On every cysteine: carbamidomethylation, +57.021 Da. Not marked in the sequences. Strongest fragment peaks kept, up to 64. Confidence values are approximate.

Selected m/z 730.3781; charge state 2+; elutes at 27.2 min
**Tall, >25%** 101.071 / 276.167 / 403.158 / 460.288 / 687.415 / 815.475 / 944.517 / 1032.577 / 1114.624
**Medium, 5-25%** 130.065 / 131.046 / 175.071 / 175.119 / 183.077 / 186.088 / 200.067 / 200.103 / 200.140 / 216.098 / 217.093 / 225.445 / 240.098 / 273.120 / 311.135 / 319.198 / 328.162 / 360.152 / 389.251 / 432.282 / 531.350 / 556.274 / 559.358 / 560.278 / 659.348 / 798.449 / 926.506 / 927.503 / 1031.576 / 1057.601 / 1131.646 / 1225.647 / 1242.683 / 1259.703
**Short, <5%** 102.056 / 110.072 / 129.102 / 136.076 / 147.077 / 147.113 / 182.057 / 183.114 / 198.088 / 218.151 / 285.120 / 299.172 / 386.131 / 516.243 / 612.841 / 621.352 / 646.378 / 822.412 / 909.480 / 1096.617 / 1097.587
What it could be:
  (+43.01)-SSQGLEQQVAITR (confidence 90%)
Modified residues: carbamylation on the N-terminus
Formula: C59H102N20O23
Source protein: 2-oxoglutarate dehydrogenase-like, mitochondrial (Ogdhl, E9Q7L0)
Residues: 922-934
Species: Mus musculus
Identified fragments: 175.119 y1 | 276.167 y2 | 389.251 y3 | 460.288 y4 | 559.358 y5 | 687.415 y6 | 815.475 y7 | 944.517 y8 | 1057.601 y9 | 1114.624 y10 | 1242.683 y11 | 131.046 b1 | 403.158 b4 | 516.243 b5 | 798.449 y7-NH3 | 926.506 y8-H2O | 1096.617 y10-H2O | 1097.587 y10-NH3 | 1225.647 y11-NH3 | 612.841 y11-H2O^2 | 200.067 b2-H2O | 386.131 b4-NH3 | 186.088 int(QG) | 198.088 int(SQ-H2O) | 216.098 int(SQ) | 273.120 int(SQG) | 299.172 int(QGL) | 101.071 Q immonium | 102.056 E immonium

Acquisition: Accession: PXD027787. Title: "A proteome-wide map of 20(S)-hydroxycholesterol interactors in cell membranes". The sample material stems from Mus musculus. Sample details: strain: NIH3T3; material: cell lysate; extract: biotinylated 20(S)-hydroxycholesterol probe pulldown. For digestion, trypsin was used. Fragmentation was carried out by HCD.